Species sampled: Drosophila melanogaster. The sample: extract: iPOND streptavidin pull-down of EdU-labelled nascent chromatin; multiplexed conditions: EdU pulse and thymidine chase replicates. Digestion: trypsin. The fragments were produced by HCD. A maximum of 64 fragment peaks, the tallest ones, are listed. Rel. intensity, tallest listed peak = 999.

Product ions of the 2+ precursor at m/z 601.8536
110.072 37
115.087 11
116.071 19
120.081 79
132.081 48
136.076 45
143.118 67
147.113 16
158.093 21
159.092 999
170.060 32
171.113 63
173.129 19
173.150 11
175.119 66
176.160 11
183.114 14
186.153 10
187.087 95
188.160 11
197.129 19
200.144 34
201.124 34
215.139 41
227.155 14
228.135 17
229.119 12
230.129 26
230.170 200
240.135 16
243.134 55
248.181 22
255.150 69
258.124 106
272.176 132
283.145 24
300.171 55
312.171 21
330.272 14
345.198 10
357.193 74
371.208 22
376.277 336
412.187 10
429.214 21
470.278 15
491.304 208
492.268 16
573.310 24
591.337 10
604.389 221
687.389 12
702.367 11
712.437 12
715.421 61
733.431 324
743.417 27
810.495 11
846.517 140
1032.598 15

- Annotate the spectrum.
  * 376.28 = y1
* 491.30 = y2
* 604.39 = y3
* 733.43 = y4
* 846.52 = y5
* 1032.60 = y6
* 171.11 = b2
* 357.19 = b3
* 470.28 = b4
* 715.42 = y4-H2O
* 143.12 = a2
* 201.12 = LD-CO internal
* 215.14 = LE-CO internal
* 229.12 = LD internal
* 230.13 = AW-CO internal
* 243.13 = LE internal
* 258.12 = AW internal
* 272.18 = WL-CO internal
* 300.17 = WL internal
* 371.21 = AWL internal
* 429.21 = WLE internal
* 159.09 = imm(W)
* 230.17 = cleaved tag

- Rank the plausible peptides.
  VAWLELDK(tmt) (99%)

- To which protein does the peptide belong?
  Ubiquinol-cytochrome c reductase complex assembly factor 1 (Uqcc1, Q9VRZ7), residues 249 to 256.

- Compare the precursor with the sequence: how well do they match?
  The mass error is +1.4 ppm, as the calculated m/z is 601.8528.